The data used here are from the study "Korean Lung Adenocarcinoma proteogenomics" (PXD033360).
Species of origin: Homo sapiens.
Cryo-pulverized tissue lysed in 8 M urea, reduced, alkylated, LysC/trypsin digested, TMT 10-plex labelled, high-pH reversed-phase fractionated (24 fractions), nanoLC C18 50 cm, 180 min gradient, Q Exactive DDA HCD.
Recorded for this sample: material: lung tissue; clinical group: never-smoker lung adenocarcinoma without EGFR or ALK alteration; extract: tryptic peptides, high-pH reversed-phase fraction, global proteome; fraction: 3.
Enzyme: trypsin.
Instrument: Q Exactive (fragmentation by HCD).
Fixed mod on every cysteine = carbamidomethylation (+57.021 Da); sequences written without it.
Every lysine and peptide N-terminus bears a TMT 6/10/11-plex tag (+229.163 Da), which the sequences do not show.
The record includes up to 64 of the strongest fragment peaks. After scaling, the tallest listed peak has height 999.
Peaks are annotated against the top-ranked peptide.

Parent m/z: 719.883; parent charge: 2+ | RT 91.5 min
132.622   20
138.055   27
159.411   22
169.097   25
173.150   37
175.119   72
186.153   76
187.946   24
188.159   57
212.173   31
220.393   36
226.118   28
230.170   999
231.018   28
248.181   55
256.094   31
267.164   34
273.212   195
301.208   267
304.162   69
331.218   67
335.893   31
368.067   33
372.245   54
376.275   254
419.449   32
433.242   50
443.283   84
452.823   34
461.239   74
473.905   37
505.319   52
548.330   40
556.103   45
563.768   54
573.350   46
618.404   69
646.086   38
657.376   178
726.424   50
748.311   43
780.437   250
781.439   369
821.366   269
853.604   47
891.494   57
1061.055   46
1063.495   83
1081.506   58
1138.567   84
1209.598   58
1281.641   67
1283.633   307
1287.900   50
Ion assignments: 230.170 (whole tag) | 821.366 (b6) | 301.208 (b1) | 376.275 (y1) | 273.212 (a1) | 1138.567 (y8) | 1063.495 (b8) | 461.239 (b2) | 618.404 (y3) | 891.494 (y6) | 505.319 (y2) | 433.242 (a2)
Match: ACSSGELEK
Estimated probability: 99%
Mods: only the fixed ones | Chemical formula: C54[13C]8H105N13[15N]2O21S | Calculated monoisotopic mass: 1437.7539 Da | Intensity explained: 47% | Bonds covered: 6 of 8 | Species: Homo sapiens